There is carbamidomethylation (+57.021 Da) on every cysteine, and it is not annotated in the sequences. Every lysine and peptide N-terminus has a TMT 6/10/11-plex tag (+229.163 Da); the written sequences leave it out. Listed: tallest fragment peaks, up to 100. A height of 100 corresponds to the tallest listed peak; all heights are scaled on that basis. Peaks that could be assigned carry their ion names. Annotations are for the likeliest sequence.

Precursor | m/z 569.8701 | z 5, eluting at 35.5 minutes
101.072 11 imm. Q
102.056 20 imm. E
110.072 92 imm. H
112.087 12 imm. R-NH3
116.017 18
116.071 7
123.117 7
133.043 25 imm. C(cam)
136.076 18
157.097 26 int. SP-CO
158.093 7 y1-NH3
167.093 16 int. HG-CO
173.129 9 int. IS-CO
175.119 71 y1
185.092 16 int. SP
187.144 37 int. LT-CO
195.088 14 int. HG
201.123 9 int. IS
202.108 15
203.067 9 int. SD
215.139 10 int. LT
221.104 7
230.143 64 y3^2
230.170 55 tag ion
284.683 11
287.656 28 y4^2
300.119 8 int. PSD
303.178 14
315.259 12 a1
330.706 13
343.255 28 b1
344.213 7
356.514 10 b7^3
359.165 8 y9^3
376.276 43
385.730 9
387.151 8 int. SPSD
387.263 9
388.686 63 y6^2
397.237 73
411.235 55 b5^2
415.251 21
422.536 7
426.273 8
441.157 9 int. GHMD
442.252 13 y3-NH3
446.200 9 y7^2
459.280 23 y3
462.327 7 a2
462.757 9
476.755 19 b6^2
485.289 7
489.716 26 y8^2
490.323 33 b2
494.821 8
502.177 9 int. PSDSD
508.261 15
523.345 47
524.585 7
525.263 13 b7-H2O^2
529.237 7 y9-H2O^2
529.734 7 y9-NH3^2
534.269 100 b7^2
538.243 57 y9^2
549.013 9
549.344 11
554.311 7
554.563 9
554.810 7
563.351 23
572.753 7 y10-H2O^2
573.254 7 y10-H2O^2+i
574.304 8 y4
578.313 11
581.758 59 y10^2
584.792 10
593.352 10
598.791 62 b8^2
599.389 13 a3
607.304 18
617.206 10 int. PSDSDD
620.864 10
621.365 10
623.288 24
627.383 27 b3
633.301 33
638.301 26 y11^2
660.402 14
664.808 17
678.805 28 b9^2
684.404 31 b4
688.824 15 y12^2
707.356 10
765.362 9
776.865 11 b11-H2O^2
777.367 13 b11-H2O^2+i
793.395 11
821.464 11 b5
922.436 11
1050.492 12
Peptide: LFHGHMDECLTISPSDSDDQRR, firm
PTMs: only the fixed ones | Formula: C115[13C]4H186N35[15N]O41S2 | Calculated monoisotopic mass: 2844.3122 Da | Matched intensity: 68% | Bond coverage: 19 of 21 | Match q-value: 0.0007 | Observed mass: 2844.314 Da

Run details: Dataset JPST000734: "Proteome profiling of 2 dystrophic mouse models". This one is from Mus musculus. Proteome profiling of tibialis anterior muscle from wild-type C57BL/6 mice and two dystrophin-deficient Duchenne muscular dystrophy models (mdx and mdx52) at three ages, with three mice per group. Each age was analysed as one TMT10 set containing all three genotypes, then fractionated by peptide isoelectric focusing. Experimental condition: strain: C57BL/6 background; material: tibialis anterior muscle; health: mixed: healthy and Duchenne muscular dystrophy models; time: 16 weeks of age; multiplexed genotypes: wild type, mdx, mdx52 (3 mice each); fraction: IEF fraction 62. Cleavage enzyme: trypsin. Fragmentation by HCD; spectra measured on Q Exactive.